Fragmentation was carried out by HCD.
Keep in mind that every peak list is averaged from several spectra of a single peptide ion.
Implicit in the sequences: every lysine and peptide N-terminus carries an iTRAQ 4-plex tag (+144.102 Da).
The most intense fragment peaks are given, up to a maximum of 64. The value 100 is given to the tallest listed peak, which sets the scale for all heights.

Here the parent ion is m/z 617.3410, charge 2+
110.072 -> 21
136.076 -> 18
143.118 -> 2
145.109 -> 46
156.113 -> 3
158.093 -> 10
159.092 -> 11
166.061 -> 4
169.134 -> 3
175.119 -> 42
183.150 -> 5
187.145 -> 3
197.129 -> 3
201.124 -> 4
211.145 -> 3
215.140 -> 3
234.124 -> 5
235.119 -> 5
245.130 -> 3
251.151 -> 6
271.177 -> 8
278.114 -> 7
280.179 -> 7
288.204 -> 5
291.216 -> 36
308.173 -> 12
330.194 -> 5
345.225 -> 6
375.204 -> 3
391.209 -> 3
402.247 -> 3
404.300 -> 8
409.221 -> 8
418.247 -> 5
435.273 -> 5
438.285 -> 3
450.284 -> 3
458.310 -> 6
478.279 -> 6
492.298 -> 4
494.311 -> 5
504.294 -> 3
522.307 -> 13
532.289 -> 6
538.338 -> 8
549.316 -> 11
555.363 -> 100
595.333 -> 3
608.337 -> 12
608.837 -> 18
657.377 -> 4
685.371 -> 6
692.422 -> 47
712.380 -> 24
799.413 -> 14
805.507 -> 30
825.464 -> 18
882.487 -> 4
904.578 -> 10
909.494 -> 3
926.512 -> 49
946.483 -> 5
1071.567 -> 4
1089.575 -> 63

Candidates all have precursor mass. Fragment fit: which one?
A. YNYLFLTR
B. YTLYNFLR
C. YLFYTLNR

Best fit: B

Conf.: 0.99
What each peak is: 175.119: y1; 288.204: y2; 435.273: y3; 549.316: y4; 712.380: y5; 825.464: y6; 926.512: y7; 308.173: b1; 409.221: b2; 522.307: b3; 685.371: b4; 799.413: b5; 946.483: b6; 158.093: y1-NH3; 271.177: y2-NH3; 418.247: y3-NH3; 532.289: y4-NH3; 909.494: y7-NH3; 391.209: b2-H2O; 504.294: b3-H2O; 280.179: a1; 494.311: a3; 657.377: a4; 608.337: p-H2O++; 375.204: int(NFL); 136.076: immonium Y; 145.109: tag ion; 608.837: p-H2O++ isotope